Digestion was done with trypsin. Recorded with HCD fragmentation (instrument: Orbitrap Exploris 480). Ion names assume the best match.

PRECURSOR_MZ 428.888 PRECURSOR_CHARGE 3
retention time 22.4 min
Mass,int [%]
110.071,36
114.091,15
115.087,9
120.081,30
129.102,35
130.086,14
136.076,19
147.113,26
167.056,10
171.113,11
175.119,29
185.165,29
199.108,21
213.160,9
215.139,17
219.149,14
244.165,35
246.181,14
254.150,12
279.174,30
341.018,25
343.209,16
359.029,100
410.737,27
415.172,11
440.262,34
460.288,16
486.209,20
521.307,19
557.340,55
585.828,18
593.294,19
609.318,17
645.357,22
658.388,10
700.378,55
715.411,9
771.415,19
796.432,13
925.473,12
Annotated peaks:
- 175.119: y1
- 343.209: y3
- 440.262: y4
- 700.378: y6
- 771.415: y7
- 593.294: y11^2
- 129.102: a2
- 415.172: internal-GGYH
- 110.071: immonium H
- 136.076: immonium Y
Proposed sequence: VGGYHAPYPPAR
Probability correct: 0.99
Alternative assignments: none
Modifications: none
Chemical formula: C60H85N17O15
Share of listed intensity explained: 29%
Bond coverage: 6 of 11
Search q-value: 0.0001
Observed mass: 1283.642 Da
Residues whose order the peaks leave open: G2-H5, P7-Y8, P10-A11